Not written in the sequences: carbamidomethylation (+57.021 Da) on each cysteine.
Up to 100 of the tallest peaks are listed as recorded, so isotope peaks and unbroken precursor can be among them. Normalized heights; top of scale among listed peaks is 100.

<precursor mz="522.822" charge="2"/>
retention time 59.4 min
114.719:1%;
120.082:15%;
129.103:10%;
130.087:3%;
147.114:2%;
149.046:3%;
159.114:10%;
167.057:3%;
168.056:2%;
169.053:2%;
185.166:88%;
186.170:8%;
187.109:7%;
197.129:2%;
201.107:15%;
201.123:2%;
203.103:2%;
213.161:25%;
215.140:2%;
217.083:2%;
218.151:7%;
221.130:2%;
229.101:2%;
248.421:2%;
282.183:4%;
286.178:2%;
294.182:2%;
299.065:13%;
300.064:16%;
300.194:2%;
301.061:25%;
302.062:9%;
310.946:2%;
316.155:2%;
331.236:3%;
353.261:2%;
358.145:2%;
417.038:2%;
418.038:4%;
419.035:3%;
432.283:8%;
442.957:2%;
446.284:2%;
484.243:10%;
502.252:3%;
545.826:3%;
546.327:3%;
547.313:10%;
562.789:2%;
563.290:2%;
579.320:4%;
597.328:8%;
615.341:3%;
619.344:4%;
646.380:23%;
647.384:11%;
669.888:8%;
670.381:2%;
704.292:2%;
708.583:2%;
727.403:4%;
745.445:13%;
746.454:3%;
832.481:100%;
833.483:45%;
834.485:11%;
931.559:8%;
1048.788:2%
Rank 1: LVSVVDTIAK (99%)
Modified residues: none
Elemental formula: C47H85N11O15
Calculated monoisotopic mass: 1043.6227 Da
Backbone bonds with an ion: 9 of 9
Protein's organism: Homo sapiens
Measured neutral mass: 1043.629 Da
Annotation: {"129.103": "y_1-H2O", "130.087": "y_1-NH3", "147.114": "y_1", "159.114": "int. VS-CO", "185.166": "a_2", "186.170": "a_2 M+1", "187.109": "int. VS", "197.129": "int. TI-H2O", "201.123": "y_2-NH3", "213.161": "b_2", "215.140": "int. TI", "217.083": "int. DT", "218.151": "y_2", "282.183": "b_3-H2O", "286.178": "int. VSV", "300.194": "b_3", "316.155": "int. VDT", "331.236": "y_3", "432.283": "y_4", "547.313": "y_5", "646.380": "y_6", "647.384": "y_6 M+1", "745.445": "y_7", "746.454": "y_7 M+1", "832.481": "y_8", "833.483": "y_8 M+1", "834.485": "y_8 M+2", "931.559": "y_9"}

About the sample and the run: Taxonomy: Homo sapiens. Frag. method: HCD.